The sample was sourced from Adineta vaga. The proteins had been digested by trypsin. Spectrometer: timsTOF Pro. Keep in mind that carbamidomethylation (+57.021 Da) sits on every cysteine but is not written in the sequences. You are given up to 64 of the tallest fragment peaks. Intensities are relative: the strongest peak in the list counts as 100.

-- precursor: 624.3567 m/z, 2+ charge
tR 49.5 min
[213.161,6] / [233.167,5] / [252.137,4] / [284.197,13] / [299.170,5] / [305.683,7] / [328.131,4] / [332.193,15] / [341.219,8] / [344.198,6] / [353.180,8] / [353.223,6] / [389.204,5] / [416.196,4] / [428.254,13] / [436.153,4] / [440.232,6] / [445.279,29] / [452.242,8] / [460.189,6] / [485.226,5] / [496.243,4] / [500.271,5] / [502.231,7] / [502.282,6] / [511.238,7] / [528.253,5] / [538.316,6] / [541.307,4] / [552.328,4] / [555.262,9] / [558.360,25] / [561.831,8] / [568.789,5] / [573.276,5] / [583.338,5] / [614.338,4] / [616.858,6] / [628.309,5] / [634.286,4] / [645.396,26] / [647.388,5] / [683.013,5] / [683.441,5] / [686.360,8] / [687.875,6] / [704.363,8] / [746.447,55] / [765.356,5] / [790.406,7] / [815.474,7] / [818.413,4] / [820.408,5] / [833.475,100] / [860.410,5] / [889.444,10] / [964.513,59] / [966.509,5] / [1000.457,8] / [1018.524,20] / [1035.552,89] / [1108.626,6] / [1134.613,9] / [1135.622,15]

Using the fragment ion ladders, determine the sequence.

Since the precursor at m/z 624.3567 has charge 2+, its neutral mass is 1246.699 Da.

y-ion ladder, read starting at the C-terminus, from H2O plus a proton (19.018):
y? 332.193: +313.175 = a gap (residues unknown)
y? 445.279: +113.086 = L/I
y? 558.360: +113.081 = L/I
y? 645.396: +87.036 = S
y? 746.447: +101.051 = T
y? 833.475: +87.028 = S
y? 964.513: +131.038 = M
y? 1035.552: +71.039 = A
y? 1134.613: +99.061 = V
The gap from the last y ion to the whole peptide (MH+) is 113.09, which corresponds to L/I

For the b series, read from the N-terminus and start from a proton (1.007):
b2 213.161: +212.154 = perhaps L/I + V (order unknown)
b3 284.197: +71.036 = A

Reading, N- to C-terminus: LVAMSTSLL<gap 313.175> (unresolved stretches are given as masses). I and L are not distinguished.

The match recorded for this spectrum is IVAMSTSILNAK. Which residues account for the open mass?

NAK weighs 313.175, for the gap of 313.175.
The whole peptide comes to 1246.696 Da, against 1246.699 measured.

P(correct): 0.99
Fragment annotation: y_8 at 833.475 | y_10 at 1035.552 | y_9 at 964.513 | y_7 at 746.447 | y_4 at 445.279 | y_6 at 645.396 | y_5 at 558.360 | y_10-NH3 at 1018.524 | y_3 at 332.193 | y_4-NH3 at 428.254 | b_3 at 284.197 | y_11 at 1134.613 | int ILN at 341.219 | y_8-H2O at 815.474 | b_2 at 213.161 | int LNA at 299.170 | int STSI at 389.204